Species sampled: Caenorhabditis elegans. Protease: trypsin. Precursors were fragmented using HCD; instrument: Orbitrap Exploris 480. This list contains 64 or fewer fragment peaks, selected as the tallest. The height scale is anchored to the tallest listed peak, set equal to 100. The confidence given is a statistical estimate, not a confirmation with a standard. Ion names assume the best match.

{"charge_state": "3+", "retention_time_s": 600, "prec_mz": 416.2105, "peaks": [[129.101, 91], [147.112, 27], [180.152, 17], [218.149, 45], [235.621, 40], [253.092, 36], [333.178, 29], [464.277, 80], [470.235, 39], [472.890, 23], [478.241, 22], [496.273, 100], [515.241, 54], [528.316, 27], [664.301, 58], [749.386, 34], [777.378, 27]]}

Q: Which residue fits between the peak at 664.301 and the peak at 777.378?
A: With a residue mass of 113.084, leucine or isoleucine (L/I) matches the gap of 113.077.

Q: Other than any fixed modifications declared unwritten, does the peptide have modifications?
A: No reportable modification.

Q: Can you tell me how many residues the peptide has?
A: Its length is 11 residues.

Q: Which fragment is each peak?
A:
mz,ion
129.101,y1-H2O
147.112,y1
218.149,y2
235.621,y4++
253.092,internal HD
333.178,y3
470.235,y4
515.241,b9++
664.301,b6
777.378,b7

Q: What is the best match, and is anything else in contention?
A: YREASGIHDAK
Estimated confidence: 99%

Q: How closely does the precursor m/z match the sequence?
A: We calculate m/z 416.2107, so the error is -0.4 ppm.

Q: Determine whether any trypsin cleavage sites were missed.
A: 1 missed: after R2.

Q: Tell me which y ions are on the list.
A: y1, y2, y3 and y4.